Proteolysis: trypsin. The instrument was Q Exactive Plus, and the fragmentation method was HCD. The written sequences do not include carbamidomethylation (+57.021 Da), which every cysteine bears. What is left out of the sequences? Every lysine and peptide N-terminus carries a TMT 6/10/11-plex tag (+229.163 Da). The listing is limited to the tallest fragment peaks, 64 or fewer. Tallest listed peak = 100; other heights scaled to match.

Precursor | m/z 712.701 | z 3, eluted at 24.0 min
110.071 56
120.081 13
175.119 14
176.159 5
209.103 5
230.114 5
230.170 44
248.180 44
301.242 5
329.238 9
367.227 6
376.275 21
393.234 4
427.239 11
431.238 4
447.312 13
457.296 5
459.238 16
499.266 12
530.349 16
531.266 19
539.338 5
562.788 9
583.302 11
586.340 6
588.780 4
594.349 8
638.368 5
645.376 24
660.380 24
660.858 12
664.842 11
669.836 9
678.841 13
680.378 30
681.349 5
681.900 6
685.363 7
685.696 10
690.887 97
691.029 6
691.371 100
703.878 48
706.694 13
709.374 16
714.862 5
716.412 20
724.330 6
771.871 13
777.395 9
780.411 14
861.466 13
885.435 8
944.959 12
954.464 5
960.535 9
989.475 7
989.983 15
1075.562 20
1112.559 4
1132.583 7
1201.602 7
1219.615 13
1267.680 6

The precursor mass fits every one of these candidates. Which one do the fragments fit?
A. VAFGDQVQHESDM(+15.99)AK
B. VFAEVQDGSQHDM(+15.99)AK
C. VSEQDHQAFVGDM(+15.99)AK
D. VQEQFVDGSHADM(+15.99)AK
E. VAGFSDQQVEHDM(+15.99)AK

VQEQFVDGSHADM(+15.99)AK, option D. For the b and y ions, the match counts are 6 for A, 8 for B, 7 for C, 18 for D and 7 for E.

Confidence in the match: 99%
Fragment ions:
mz,ion
376.275,y1
447.312,y2
594.349,y3
709.374,y4
780.411,y5
459.238,y6^2
531.266,y8^2
588.780,y9^2
329.238,b1
457.296,b2
586.340,b3
861.466,b5
960.535,b6
1075.562,b7
1132.583,b8
1219.615,b9
678.841,b10^2
771.871,b12^2
530.349,y3-64
645.376,y4-64
691.371,y4-18
716.412,y5-64
427.239,y6-64^2
499.266,y8-64^2
1112.559,y9-64
1201.602,b9-18
669.836,b10-18^2
301.242,a1
706.694,prec-18^3
209.103,internal-HA
110.071,imm. H
120.081,imm. F
230.170,intact tag